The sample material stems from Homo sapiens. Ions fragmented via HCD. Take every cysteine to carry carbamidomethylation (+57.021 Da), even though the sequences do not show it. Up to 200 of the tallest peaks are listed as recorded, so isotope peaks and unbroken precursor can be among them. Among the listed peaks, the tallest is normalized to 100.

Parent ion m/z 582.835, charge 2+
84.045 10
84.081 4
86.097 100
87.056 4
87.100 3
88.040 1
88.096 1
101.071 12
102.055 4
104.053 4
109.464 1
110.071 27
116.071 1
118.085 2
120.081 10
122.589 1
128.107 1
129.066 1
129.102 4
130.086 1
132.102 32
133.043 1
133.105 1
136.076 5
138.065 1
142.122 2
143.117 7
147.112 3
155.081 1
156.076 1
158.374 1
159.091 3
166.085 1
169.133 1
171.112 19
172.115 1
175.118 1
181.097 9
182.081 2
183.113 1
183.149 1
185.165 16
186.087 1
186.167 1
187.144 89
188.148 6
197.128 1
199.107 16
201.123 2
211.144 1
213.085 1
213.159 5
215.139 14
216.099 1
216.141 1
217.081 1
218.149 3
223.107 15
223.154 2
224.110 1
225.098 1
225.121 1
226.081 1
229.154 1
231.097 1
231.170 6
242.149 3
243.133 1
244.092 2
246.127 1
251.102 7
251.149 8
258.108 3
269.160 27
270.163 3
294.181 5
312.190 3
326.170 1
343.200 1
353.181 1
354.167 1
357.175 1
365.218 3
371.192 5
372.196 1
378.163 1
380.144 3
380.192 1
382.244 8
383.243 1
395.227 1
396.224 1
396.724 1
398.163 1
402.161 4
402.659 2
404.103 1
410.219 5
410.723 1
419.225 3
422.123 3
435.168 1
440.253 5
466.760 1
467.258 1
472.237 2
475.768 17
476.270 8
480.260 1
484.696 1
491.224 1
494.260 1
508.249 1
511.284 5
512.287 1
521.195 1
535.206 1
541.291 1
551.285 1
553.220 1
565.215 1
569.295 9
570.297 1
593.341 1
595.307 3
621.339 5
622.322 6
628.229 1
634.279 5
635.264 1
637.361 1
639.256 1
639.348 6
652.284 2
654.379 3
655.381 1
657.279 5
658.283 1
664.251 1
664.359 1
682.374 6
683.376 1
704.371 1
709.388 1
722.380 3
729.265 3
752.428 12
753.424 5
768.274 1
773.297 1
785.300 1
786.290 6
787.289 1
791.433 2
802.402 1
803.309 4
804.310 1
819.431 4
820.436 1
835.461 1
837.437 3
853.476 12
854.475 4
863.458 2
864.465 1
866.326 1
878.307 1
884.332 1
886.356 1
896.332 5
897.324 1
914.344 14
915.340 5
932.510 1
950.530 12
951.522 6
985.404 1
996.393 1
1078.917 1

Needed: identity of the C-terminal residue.
Leucine or isoleucine, written L/I.

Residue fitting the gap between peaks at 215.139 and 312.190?
Subtraction gives 97.051, which matches the residue mass of proline (P) (97.053).

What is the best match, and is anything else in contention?
1. TLPTLQELHL (99%)

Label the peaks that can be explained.
  86.097 immonium L/I
  187.144 a2
  132.102 y1
  110.071 immonium H
  269.160 y2
  171.112 int. PT-CO
  475.768 y8++
  199.107 int. PT
  215.139 b2
  853.476 y7
  752.428 y6
  950.530 y8
  101.071 immonium Q
  84.045 immonium E-H2O
  569.295 int. PTLQE
  181.097 int. PT-H2O
  382.244 y3
  476.270 y8++ M+1
  251.149 y2-H2O
  682.374 int. PTLQEL
  622.322 y5-NH3
  639.348 y5
  188.148 a2 M+1
  294.181 b3-H2O
  371.192 int. LQE
  511.284 y4
  621.339 y5-H2O
  854.475 y7 M+1
  102.055 immonium E
  87.100 immonium L/I M+1
  242.149 int. LQ
  312.190 b3
  270.163 y2 M+1
  654.379 b6
  258.108 int. QE
  472.237 int. TLQE
  683.376 int. PTLQEL M+1
  197.128 b2-H2O
  570.297 int. PTLQE M+1
  183.149 int. LP-CO
  172.115 int. PT-CO M+1
  243.133 int. EL
  512.287 y4 M+1
  467.258 y8-NH3++
  655.381 b6 M+1
  380.192 int. ELH
  508.249 int. QELH
  133.105 y1 M+1
  637.361 b6-NH3
  466.760 y8-H2O++
  383.243 y3 M+1
  835.461 y7-H2O
  353.181 int. LQE-H2O
  395.227 b4-H2O
  211.144 int. LP
  372.196 int. LQE M+1
  932.510 y8-H2O
  343.200 int. TLQ
  216.141 b2 M+1
  225.121 int. EL-H2O

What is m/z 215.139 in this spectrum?
m/z 215.139: b2, the first 2 residues (TL), charge 1+.